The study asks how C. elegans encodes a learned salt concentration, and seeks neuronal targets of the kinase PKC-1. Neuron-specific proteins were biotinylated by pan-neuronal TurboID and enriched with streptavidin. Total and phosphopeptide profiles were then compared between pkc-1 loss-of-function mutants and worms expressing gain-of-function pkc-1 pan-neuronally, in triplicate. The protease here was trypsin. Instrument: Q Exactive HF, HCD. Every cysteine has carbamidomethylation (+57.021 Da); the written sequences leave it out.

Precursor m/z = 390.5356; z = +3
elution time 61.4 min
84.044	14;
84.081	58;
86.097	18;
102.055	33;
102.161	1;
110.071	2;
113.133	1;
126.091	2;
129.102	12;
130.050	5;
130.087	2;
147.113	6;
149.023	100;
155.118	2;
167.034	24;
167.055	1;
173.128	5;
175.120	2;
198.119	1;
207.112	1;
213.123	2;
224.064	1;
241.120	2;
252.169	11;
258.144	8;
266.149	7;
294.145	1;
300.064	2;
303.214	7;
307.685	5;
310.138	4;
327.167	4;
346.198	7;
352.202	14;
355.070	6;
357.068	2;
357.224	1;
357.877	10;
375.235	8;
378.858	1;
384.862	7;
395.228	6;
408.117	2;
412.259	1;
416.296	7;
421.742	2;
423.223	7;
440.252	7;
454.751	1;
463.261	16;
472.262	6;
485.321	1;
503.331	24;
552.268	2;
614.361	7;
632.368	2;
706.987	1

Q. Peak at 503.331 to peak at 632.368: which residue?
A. The step is 129.037; glutamate (E) has residue mass 129.043 and matches it.

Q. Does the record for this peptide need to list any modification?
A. Yes, this peptide has phosphorylation on S3.

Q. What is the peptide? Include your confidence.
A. {"KES(+79.97)LESIRK": "99%"}

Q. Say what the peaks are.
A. {"imm E-H2O": 84.04, "imm K-NH3": 84.08, "imm L/I": 86.10, "imm E": 102.06, "y1-H2O": 129.10, "y1-NH3": 130.09, "y1": 147.11, "b2-NH3": 241.12, "y4^2": 252.17, "b2": 258.14, "y2": 303.21, "y5-H2O^2": 307.69, "b3-H3PO4": 327.17, "internal-SIR": 357.22, "prec-H3PO4^3": 357.88, "prec-NH3^3": 384.86, "b3-NH3": 408.12, "y3": 416.30, "b4-H3PO4": 440.25, "b8-H3PO4^2": 463.26, "y8-H3PO4^2": 472.26, "y4-H2O": 485.32, "y4": 503.33, "y5-H2O": 614.36, "y5": 632.37}

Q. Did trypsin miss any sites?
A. Yes: after K1 and R8 (2 in all).

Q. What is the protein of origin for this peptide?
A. Suppressor of activated egl-4 protein 1 (saeg-1, Q20733), residues 421 to 429.

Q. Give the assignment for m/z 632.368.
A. Ion: y5. m/z: 632.368. Corresponds to the last 5 residues (ESIRK), charge 1+.

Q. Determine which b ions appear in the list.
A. b2.